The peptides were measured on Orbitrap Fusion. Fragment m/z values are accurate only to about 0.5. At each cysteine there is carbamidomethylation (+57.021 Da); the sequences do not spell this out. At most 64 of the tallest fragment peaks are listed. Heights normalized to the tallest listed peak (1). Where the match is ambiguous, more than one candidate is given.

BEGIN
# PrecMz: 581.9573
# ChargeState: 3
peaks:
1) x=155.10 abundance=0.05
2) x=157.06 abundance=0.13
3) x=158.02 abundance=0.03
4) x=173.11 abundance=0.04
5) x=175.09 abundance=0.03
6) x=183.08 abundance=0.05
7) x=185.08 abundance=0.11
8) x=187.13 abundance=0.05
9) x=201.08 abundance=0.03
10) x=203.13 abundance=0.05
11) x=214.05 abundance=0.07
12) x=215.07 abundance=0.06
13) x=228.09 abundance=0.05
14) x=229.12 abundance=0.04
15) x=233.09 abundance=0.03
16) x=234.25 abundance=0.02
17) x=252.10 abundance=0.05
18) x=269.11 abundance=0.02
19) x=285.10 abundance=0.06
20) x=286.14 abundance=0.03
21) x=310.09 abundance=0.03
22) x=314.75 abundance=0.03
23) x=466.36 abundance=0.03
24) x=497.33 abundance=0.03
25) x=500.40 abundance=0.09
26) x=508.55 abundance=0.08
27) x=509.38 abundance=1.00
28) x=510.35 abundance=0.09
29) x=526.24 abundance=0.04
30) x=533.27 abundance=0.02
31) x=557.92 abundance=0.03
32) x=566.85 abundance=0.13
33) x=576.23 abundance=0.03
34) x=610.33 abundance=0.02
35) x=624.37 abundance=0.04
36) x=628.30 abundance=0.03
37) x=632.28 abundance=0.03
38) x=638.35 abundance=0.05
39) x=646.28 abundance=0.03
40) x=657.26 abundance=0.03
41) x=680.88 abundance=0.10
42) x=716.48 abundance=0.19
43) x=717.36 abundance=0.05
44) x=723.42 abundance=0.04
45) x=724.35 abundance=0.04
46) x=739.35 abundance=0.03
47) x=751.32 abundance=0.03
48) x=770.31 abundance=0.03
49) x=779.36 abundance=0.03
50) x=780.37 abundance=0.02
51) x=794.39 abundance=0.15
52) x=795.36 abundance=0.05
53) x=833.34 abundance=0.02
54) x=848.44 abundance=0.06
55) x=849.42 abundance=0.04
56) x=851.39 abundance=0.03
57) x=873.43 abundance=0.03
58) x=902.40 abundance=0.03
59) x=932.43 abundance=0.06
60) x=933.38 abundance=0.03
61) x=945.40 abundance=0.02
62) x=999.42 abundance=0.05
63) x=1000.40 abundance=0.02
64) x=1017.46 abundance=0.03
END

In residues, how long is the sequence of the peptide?
15 amino acid residues.

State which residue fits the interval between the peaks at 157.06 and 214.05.
A difference of 56.99 is observed; it matches glycine (G), residue mass 57.02.

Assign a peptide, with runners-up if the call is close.
GVGVALDDPYENYR[+10.0083]R[+10.0083]
Assignment confidence: 0.99

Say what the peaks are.
185.08 -> y1; 628.30 -> y4; 1017.46 -> y7; 509.38 -> y7 2+; 566.85 -> y8 2+; 624.37 -> y9 2+; 680.88 -> y10 2+; 716.48 -> y11 2+; 794.39 -> y13 2+; 157.06 -> b2; 214.05 -> b3; 739.35 -> y5-H2O; 902.40 -> y6-H2O; 500.40 -> y7-H2O 2+

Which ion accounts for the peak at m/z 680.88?
Ion: y10 2+. m/z: 680.88. Corresponds to the last 10 residues (LDDPYENYRR), charge 2+.

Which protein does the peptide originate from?
Calcium homeostasis endoplasmic reticulum protein (CHERP, Q8IWX8), residues 885 to 899.

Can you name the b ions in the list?
b2 and b3.

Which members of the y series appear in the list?
y1, y4, y7, y8, y9, y10, y11 and y13.